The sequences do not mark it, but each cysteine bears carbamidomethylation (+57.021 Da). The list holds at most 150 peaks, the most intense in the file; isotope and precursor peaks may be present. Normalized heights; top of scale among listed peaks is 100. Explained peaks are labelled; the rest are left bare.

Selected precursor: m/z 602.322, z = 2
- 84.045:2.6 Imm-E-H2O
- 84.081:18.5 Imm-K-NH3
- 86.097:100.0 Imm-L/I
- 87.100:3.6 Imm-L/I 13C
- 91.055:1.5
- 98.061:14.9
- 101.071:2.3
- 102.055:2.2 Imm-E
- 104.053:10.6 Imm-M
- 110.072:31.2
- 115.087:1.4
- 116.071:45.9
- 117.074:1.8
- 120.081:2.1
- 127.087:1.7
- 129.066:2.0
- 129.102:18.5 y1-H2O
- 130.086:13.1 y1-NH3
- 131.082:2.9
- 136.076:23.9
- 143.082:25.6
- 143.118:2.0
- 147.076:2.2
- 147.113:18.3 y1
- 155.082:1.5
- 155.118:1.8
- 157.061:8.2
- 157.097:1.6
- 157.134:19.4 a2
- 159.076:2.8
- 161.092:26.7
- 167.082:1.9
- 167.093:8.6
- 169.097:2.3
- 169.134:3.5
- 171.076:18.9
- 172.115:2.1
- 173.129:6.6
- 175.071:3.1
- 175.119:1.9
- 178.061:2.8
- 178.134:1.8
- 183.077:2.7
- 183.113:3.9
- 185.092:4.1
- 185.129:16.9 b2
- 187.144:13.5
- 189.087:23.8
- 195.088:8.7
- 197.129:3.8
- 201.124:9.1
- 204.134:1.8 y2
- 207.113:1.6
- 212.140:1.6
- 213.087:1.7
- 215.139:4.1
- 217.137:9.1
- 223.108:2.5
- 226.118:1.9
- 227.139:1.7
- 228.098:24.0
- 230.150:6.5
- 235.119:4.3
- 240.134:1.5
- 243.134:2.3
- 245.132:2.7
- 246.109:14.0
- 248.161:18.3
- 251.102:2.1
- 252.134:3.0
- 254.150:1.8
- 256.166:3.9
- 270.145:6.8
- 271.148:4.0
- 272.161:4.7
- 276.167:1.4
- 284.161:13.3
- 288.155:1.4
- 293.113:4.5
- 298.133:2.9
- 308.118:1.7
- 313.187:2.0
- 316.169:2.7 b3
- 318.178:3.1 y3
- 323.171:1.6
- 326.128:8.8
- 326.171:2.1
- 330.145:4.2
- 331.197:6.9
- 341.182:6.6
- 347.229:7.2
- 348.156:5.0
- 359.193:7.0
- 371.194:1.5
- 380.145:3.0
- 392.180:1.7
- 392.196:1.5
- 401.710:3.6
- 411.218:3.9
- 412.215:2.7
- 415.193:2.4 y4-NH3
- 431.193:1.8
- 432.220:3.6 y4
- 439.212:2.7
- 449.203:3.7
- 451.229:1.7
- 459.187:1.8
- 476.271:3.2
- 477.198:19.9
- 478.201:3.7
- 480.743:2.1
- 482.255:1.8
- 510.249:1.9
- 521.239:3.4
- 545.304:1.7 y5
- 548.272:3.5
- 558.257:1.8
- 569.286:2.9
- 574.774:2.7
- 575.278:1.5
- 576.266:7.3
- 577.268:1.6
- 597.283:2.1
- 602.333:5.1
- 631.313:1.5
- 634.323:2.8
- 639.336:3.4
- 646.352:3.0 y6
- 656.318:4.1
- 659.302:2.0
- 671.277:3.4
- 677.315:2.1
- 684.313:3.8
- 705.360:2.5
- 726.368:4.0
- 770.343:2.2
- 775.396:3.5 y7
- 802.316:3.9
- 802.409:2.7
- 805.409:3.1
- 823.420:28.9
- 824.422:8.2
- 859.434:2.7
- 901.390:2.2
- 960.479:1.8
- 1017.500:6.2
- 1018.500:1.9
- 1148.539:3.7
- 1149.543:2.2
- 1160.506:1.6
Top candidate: IAMIETLNNGK - likely
Measured neutral mass: 1202.629 Da

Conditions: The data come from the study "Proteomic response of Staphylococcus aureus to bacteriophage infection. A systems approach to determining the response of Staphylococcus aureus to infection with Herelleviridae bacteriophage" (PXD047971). This one is from Staphylococcus aureus. The enzyme used for digestion was trypsin. Instrument of acquisition: Q Exactive HF.